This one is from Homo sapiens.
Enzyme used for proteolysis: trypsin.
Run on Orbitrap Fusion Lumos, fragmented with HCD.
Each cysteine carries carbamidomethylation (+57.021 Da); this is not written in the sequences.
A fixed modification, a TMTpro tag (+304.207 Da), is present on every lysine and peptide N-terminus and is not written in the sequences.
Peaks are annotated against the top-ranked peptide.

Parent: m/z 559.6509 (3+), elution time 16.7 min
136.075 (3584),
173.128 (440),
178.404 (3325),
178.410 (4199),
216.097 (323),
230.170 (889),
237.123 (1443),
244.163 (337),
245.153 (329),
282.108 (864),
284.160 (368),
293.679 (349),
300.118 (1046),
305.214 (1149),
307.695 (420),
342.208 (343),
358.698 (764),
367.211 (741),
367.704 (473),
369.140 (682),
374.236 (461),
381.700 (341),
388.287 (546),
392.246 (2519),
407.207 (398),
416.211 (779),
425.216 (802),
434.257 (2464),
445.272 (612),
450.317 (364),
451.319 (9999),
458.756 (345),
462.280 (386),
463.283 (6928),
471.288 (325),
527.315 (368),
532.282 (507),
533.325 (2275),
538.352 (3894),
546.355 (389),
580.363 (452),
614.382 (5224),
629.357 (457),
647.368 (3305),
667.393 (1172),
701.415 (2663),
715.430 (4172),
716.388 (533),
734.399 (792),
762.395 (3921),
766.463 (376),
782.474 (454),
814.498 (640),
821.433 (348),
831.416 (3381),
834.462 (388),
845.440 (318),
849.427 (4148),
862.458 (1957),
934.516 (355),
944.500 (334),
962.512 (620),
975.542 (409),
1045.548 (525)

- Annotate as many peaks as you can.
  y1 +K at 451.319, y2 +Y at 614.382, y2^2+ at 307.695, y3 +T at 715.430, b1 +S at 392.246, b2 +A at 463.283, b4 +PS at 647.368, b5 +D at 762.395, b6 +S at 849.427, b7 +L at 962.512, b2-H2O at 445.272, b4-H2O at 629.357, b6-H2O at 831.416, b7-H2O at 944.500, b8-H2O at 1045.548, a5 at 734.399, a6 at 821.433, a7 at 934.516, int. PSD-H2O at 282.108, int. PSD at 300.118, imm Y at 136.075, cleaved tag at 305.214

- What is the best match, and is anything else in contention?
  1. SAPSDSLTYK (confidence 0.99)

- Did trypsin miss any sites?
  No missed cleavages.

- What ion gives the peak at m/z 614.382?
  mz=614.382; ion=y2; description=the last 2 residues (YK), charge 1+

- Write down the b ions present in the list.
  b1, b2, b4, b5, b6 and b7.